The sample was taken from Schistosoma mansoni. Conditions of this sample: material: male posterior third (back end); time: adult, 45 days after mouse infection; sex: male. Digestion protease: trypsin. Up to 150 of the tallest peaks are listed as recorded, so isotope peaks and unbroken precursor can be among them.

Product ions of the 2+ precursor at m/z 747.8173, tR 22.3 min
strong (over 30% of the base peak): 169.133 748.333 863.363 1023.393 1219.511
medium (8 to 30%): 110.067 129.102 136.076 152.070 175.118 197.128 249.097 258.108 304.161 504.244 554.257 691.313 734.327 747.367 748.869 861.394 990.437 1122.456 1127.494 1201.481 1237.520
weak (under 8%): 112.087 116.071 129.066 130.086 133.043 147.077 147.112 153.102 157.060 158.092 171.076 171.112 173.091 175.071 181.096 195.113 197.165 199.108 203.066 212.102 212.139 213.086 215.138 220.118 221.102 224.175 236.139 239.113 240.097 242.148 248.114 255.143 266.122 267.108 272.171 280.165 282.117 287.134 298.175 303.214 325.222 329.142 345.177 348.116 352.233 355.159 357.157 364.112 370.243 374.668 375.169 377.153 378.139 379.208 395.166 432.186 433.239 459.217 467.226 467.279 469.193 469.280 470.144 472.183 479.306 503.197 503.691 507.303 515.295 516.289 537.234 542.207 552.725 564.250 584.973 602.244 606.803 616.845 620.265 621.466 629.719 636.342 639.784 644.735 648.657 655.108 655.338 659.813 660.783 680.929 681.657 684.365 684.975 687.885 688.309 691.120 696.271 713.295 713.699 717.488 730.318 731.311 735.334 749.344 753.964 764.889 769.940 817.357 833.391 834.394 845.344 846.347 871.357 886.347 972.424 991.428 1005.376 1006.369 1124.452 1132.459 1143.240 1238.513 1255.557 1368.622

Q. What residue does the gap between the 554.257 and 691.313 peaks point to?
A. With a residue mass of 137.059, histidine (H) matches the gap of 137.056.

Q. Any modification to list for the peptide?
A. Yes. Modification entry: carbamidomethylation on C6 and deamidation on N7.

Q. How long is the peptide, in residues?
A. 13 residues long.

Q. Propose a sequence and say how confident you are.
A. SSTPVC[Carbamidomethyl]N[Deamidated]GHSYER
Estimated confidence: 98%

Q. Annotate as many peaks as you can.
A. imm. R-NH3 = 112.087; imm. C(cam) = 133.043; imm. Y = 136.076; a2 = 147.077; b2-H2O = 157.060; y1-NH3 = 158.092; int(PV-CO) = 169.133; int(TP-CO) = 171.112; b2 = 175.071; y1 = 175.118; int(TP-H2O) = 181.096; int(PV) = 197.128; int(TP) = 199.108; b3-H2O = 258.108; int(TPV-H2O) = 280.165; int(GHS) = 282.117; y2-NH3 = 287.134; int(TPV) = 298.175; y2 = 304.161; b4-H2O = 355.159; int(PVC[Carbamidomethyl]) = 357.157; y6++ = 374.668; y7++ = 432.186; y3 = 467.226; int(C[Carbamidomethyl]N[Deamidated]GH) = 470.144; int(PVC[Carbamidomethyl]N[Deamidated]) = 472.183; y8-H2O++ = 503.197; y8-NH3++ = 503.691; y4-NH3 = 537.234; y9-H2O++ = 552.725; y4 = 554.257; y11++ = 660.783; y5 = 691.313; y6-H2O = 730.318; y6-NH3 = 731.311; y7-H2O = 845.344; y7-H2O 13C = 846.347; y7 = 863.363; y8-H2O = 1005.376; y8-NH3 = 1006.369; y8 = 1023.393; y9 = 1122.456; y10 = 1219.511

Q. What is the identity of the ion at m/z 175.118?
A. The peak at m/z 175.118 is the ion y1, which here means the last residue (R), charge 1+.